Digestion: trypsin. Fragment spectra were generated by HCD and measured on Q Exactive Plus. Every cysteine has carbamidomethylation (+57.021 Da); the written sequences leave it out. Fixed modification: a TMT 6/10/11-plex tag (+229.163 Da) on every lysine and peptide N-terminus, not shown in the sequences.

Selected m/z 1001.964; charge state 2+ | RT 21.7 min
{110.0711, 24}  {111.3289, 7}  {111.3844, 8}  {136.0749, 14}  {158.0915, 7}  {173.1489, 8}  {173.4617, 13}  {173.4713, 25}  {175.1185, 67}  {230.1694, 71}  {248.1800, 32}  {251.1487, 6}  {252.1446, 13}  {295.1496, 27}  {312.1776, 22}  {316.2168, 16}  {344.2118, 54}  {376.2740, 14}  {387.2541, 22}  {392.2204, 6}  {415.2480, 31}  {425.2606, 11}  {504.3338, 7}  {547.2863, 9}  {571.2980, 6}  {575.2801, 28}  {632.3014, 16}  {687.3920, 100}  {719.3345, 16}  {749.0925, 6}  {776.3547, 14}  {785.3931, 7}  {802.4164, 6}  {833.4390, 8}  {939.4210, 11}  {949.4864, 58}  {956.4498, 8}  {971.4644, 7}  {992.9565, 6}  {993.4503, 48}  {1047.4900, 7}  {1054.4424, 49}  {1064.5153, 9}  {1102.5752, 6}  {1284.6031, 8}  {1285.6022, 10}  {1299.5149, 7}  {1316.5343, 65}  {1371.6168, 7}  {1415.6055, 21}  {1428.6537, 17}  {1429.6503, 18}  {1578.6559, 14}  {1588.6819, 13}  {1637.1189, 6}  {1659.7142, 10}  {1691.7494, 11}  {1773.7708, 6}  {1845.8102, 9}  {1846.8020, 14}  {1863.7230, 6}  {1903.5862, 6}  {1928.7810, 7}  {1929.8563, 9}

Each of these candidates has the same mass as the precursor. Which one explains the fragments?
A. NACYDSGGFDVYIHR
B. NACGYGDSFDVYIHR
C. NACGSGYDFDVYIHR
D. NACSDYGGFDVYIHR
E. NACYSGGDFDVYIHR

C
How many b and y ions does each candidate match? 17 for A, 19 for B, 24 for C, 17 for D and 19 for E.

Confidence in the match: 99%
Fragment assignments: 110.07: imm. H; 136.07: imm. Y; 158.09: y1-NH3; 175.12: y1; 230.17: intact tag; 251.15: internal IH; 295.15: y2-NH3; 312.18: y2; 316.22: a1; 344.21: b1; 387.25: a2; 415.25: b2; 425.26: y3; 547.29: a3; 571.30: y4-NH3; 575.28: b3; 632.30: b4; 687.39: y5; 719.33: b5; 776.35: b6; 785.39: y6-NH3; 802.42: y6; 939.42: b7; 949.49: y7; 992.96: p-H2O(2+); 993.45: p-NH3(2+); 1047.49: y8-NH3; 1054.44: b8; 1064.52: y8; 1284.60: y10; 1285.60: y10 isotope; 1299.51: b10-NH3; 1316.53: b10; 1371.62: y11; 1415.61: b11; 1428.65: y12; 1429.65: y12 isotope; 1578.66: b12; 1588.68: y13; 1659.71: y14; 1691.75: b13